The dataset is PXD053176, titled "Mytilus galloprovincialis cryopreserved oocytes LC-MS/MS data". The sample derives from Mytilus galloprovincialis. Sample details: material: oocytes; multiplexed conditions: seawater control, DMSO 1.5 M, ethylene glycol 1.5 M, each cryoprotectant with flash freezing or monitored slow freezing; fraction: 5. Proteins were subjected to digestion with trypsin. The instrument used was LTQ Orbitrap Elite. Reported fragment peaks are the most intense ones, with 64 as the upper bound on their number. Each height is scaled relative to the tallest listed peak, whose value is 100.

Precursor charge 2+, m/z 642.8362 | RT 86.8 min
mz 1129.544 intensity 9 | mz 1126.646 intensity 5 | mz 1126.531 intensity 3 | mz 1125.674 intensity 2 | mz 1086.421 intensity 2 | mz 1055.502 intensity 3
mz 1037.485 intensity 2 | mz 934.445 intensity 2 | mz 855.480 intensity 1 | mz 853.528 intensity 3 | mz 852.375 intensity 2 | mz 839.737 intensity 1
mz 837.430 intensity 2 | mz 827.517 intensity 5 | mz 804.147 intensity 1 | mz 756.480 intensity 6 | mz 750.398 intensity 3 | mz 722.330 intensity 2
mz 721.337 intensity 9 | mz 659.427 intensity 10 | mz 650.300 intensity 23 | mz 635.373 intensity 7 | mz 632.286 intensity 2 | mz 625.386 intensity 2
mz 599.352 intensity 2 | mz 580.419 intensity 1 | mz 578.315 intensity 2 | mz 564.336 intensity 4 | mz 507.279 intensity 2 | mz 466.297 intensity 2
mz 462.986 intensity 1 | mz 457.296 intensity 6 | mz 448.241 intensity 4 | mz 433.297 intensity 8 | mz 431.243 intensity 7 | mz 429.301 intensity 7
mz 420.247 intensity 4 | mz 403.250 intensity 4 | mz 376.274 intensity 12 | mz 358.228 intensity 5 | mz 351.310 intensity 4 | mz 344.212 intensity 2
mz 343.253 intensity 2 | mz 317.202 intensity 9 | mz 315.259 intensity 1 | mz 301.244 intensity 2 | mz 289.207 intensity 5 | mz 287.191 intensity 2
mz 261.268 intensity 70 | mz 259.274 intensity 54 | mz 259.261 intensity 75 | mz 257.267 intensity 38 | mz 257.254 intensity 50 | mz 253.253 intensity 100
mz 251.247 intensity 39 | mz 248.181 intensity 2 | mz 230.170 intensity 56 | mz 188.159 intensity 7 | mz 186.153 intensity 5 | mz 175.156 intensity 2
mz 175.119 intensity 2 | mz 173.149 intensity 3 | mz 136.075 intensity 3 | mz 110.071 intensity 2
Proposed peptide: [TMT6plex]-SMSDAMGK[TMT6plex] 0.90
Elemental formula: C47[13C]8H95N11[15N]2O17S2
Theoretical neutral mass: 1283.6619 Da
Intensity explained: 21%
Bond coverage: 7 of 7
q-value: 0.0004
Species: Mytilus galloprovincialis
Precursor neutral mass: 1283.658 Da
Order not shown by the fragments: none
Interpreted peaks:
376.274: y(1)
433.297: y(2)
564.336: y(3)
635.373: y(4)
750.398: y(5)
837.430: y(6)
317.202: b(1)
448.241: b(2)
650.300: b(4)
721.337: b(5)
852.375: b(6)
632.286: b(4)-H2O
289.207: a(1)
420.247: a(2)
507.279: a(3)
230.170: whole tag